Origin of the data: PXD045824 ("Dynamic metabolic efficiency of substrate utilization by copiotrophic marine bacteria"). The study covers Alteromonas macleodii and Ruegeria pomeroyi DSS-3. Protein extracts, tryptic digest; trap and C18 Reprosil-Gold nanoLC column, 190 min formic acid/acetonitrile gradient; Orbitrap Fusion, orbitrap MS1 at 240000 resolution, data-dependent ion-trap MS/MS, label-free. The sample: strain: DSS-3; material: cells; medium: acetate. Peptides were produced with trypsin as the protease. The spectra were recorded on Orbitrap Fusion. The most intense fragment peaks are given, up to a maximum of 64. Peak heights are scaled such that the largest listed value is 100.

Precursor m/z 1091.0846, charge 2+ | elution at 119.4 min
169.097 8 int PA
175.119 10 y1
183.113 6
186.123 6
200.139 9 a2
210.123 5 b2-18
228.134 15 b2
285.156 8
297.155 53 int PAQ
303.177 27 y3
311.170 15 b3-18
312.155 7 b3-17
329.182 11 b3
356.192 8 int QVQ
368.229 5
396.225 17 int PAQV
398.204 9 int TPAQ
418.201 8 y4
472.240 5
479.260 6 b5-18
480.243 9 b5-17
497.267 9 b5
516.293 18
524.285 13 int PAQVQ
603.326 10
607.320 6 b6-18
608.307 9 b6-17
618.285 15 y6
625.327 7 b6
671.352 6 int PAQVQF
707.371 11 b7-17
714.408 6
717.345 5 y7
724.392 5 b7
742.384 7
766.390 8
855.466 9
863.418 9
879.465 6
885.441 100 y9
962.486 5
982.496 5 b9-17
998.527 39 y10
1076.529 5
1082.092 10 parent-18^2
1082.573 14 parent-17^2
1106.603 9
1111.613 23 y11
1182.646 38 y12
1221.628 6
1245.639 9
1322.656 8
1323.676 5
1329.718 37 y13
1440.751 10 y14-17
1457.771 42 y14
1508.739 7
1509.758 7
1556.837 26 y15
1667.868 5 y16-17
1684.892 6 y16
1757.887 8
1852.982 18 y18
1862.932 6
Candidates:
#1 QVTPAQVQFALLPAVAEDAGR (0.99)
Modified residues: none
Theoretical neutral mass: 2180.1590 Da
Cleavages seen: 15 of 20
Species: Ruegeria pomeroyi
Residues whose order the peaks leave open: Q1-V2, P4-A5, P13-A14, A16-E17, A19-G20